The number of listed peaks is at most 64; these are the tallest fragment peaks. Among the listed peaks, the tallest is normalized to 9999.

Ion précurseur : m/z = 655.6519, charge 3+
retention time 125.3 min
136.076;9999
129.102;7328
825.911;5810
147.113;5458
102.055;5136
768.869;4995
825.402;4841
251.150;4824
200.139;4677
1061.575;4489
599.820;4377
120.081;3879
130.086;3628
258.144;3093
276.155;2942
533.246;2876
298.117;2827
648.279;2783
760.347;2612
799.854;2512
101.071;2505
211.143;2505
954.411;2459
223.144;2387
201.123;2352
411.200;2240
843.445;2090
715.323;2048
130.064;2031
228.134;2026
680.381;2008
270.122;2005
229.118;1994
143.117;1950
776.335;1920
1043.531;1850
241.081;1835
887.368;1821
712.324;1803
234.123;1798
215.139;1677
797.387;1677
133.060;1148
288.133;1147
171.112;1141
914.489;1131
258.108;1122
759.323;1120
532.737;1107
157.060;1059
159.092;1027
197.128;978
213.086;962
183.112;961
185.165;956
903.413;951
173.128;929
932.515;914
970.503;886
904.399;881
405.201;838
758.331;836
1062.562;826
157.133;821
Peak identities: y1 +K at 147.11, y2 +E at 276.16, y3 +E at 405.20, y5 +NE at 648.28, y6 +Q at 776.34, y7 +Q at 904.40, y11++ at 712.32, y12++ +L at 768.87, y13++ +I at 825.40, b7 at 932.52, y1-H2O at 129.10, y1-NH3 at 130.09, y2-H2O at 258.14, y6-H2O at 758.33, y6-NH3 at 759.32, y7-NH3 at 887.37, y12-NH3++ at 760.35, b2-H2O at 298.12, b3-H2O at 411.20, b5-H2O at 680.38, b6-H2O at 843.45, b7-H2O at 914.49, b8-H2O at 1043.53, a1 at 102.06, a2 at 288.13, int(EQ) at 258.11, imm Q at 101.07, imm Y at 136.08, imm W at 159.09, y13++ isotope at 825.91
Hits: {"EWILRYAEQQNEEEK": 0.99}
Elemental formula: C86H129N23O30 | Precursor mass error: +3.2 ppm | Matched intensity: 56% | Bonds covered: 10 of 14 | Protein: ATP-dependent RNA helicase DHX29 (DHX29, Q7Z478) | Protein's organism: Homo sapiens | Observed mass: 1963.934 Da | Order taken from the database: E1-W2, R5-A7, N11-E12

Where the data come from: Species of origin: Homo sapiens. Conditions of this sample: material: colorectal tissue, microdissected cells (FFPE); clinical group: normal mucosa. Proteins were digested with trypsin. Fragmentation was done with HCD.